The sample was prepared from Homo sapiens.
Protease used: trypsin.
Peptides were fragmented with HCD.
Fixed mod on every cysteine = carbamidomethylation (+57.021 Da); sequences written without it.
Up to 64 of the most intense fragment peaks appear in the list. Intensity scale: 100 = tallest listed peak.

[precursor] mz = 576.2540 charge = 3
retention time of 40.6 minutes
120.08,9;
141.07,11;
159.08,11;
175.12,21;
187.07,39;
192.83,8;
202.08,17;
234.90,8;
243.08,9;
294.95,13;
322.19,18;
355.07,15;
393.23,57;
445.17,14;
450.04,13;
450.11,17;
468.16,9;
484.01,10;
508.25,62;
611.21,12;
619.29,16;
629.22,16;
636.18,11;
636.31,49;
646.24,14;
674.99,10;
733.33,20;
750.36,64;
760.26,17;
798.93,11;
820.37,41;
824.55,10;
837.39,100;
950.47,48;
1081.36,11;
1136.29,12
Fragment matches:
- y1+, 175.12
- y2+, 322.19
- y3+, 393.23
- y4+, 508.25
- y5+, 636.31
- y6+, 750.36
- y7+, 837.39
- y8+, 950.47
- b2+, 187.07
- b5+, 445.17
- b7+, 646.24
- y5-NH3+, 619.29
- y6-NH3+, 733.33
- y7-NH3+, 820.37
- b7-NH3+, 629.22
- b8-NH3+, 760.26
- a2+, 159.08
- internal SN, 202.08
- imm. F, 120.08
ID: ADSNGNSMLSNQDAFR
Estimated probability: 99%
Mods: none | Formula: C68H107N23O28S | Matched intensity: 77% | Protein's organism: Homo sapiens | Order not shown by the fragments: A1-D2, S3-G5, N6-S7